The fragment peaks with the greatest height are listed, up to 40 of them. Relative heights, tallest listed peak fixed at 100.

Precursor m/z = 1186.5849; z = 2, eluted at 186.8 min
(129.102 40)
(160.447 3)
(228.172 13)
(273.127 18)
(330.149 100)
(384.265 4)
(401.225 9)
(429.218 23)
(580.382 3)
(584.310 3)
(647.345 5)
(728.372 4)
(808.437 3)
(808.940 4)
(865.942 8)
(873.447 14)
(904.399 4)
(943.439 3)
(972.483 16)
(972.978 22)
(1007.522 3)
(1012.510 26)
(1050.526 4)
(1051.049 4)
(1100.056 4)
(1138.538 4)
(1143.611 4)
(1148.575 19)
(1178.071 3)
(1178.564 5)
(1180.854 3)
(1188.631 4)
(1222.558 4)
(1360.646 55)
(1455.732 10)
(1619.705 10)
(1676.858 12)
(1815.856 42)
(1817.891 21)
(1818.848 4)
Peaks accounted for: 330.149 [b3]; 1360.646 [y13]; 1815.856 [y18]; 1012.510 [b10]; 429.218 [b4]; 972.978 [y19++ iso1]; 1148.575 [y11]; 273.127 [b2]; 972.483 [y19++]; 873.447 [y9]; 228.172 [internal VK]; 1619.705 [y16]; 401.225 [a4]; 1178.564 [parent-NH3++ iso1]; 647.345 [y7]; 1100.056 [y22++]; 1050.526 [y21++]; 1178.071 [parent-NH3++]
Match: [+42.0106]-MVGVKPVGSDPDFQPELSGAGSR (0.90)
Modifications: acetylation on the N-terminus; Error: +3.1 ppm; Species: Homo sapiens

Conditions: Origin (species): Homo sapiens. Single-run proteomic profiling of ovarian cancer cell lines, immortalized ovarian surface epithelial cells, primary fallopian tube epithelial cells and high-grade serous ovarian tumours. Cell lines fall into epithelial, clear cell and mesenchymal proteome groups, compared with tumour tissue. Experimental condition: material: cell line; strain: SKOV3IP1. The proteins underwent trypsin digestion. Fragmentation: HCD.